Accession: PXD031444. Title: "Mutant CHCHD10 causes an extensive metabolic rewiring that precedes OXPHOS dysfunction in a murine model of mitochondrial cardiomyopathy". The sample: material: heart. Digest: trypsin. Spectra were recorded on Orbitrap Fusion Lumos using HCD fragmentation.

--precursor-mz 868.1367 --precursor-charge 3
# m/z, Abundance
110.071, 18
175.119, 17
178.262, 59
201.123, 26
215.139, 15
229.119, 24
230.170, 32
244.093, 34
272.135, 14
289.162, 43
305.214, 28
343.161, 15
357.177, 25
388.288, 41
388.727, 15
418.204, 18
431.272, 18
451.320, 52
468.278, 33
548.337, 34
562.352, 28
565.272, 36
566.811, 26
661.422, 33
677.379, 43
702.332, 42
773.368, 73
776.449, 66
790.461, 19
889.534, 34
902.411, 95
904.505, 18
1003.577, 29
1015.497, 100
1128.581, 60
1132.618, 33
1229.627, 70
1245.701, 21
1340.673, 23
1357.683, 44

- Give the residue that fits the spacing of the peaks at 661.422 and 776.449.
  Subtraction gives 115.027, which matches the residue mass of aspartate (D) (115.027).

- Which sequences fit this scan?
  {"VEK[+304.2071]DLNELQTLIEAHFENR": "99%"}

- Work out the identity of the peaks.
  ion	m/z
Imm-H	110.07
y1	175.12
a2	201.12
internal TL	215.14
b2	229.12
internal NE	244.09
y2-NH3	272.14
y2	289.16
intact tag	305.21
internal DLN	343.16
internal LNE	357.18
b4^2	388.73
y3	418.20
internal K[+304.2071]D	548.34
internal EK[+304.2071]	562.35
y4	565.27
b7^2	566.81
b3	661.42
internal EK[+304.2071]D	677.38
y5	702.33
y6	773.37
b4	776.45
internal EK[+304.2071]DL	790.46
b5	889.53
y7	902.41
b6	1003.58
y8	1015.50
y9	1128.58
b7	1132.62
y10	1229.63
b8	1245.70
y11	1357.68

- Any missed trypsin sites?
  Yes; the enzyme missed 1, after K3.